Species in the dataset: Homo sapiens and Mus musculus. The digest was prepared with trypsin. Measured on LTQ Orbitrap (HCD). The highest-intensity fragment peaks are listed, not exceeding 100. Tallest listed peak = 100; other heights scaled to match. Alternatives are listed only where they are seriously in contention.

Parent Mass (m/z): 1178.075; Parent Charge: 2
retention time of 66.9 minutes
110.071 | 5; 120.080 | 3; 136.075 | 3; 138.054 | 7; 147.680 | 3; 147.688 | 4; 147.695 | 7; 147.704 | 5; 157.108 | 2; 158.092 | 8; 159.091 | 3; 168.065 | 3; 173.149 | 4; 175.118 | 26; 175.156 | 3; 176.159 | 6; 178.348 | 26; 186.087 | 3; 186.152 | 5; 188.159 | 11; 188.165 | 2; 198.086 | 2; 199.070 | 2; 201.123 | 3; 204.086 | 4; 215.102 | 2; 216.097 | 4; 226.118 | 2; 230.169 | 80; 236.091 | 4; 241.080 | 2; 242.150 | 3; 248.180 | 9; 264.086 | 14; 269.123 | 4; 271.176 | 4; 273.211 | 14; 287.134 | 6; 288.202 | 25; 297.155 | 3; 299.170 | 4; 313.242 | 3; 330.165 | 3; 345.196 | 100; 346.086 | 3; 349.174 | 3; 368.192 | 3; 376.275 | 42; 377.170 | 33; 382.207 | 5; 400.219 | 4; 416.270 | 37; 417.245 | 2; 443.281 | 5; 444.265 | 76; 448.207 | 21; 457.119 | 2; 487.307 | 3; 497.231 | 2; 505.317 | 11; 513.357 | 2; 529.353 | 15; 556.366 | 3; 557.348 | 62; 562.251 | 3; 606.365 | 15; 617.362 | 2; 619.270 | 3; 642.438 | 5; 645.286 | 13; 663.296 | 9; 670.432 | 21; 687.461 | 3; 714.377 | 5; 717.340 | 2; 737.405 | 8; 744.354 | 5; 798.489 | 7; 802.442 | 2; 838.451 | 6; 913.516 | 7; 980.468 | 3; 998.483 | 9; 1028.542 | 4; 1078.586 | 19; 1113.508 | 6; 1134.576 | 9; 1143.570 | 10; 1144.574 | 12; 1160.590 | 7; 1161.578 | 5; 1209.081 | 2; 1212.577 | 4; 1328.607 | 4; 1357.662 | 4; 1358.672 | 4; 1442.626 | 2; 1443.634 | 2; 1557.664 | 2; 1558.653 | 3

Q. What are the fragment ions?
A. y1 +K[TMT6plex] (376.28); y2 +E (505.32); y3 +T (606.37); y4 +M (737.41); y5 +T (838.45); y6 +C[Carbamidomethyl] (998.48); y7 +D (1113.51); y8 +V (1212.58); y10 +DD (1442.63); y11 +D (1557.66); b1 +[TMT6plex]-D (345.20); b2 +V (444.27); b3 +I (557.35); b4 +L (670.43); b5 +Q (798.49); b6 +D (913.52); b7 +D (1028.54); b8 +D (1143.57); b10 +VD (1357.66); y2-H2O (487.31); y6-H2O (980.47); a2 (416.27); a3 (529.35); a4 (642.44); internal DV (215.10); internal LQ (242.15); internal DDD (346.09); whole tag (230.17); b8 M+1 (1144.57); b10 M+1 (1358.67); y10 M+1 (1443.63)

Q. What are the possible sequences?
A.
* [TMT6plex]-DVILQDDDVDC[Carbamidomethyl]TMTEK[TMT6plex] (near certain)

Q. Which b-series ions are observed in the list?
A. b1, b2, b3, b4, b5, b6, b7, b8 and b10.

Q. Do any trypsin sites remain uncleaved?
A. Zero missed sites.

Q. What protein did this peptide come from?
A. Protein kinase C epsilon type (PRKCE, Q02156, Homo sapiens), residues 442 to 457 (not unique: other genes encoding it, 1).

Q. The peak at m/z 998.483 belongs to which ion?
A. m/z 998.483 = y6; the last 6 residues (CTMTEK), charge 1+.